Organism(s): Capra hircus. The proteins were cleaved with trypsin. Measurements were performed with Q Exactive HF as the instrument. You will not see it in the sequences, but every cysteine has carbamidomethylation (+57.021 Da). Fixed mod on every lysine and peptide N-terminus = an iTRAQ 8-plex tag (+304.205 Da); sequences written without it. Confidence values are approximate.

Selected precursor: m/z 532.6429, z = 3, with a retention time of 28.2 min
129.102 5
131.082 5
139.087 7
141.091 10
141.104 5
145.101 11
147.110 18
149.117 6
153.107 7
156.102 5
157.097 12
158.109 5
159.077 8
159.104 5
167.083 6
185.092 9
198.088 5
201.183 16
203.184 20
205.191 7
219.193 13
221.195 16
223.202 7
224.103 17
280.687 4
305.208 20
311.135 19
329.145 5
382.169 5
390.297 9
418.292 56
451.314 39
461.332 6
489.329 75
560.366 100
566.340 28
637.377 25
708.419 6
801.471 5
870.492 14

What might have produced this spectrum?
IAAPSGSAADK
Confidence: 0.99

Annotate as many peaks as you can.
int(SA-CO) at 131.082; int(PS-CO) at 157.097; int(SA) at 159.077; int(PS) at 185.092; whole tag at 305.208; int(PSGS) at 329.145; a1 at 390.297; b1 at 418.292; y1 at 451.314; a2 at 461.332; b2 at 489.329; b3 at 560.366; y2 at 566.340; y3 at 637.377; y4 at 708.419; b6 at 801.471; b7-H2O at 870.492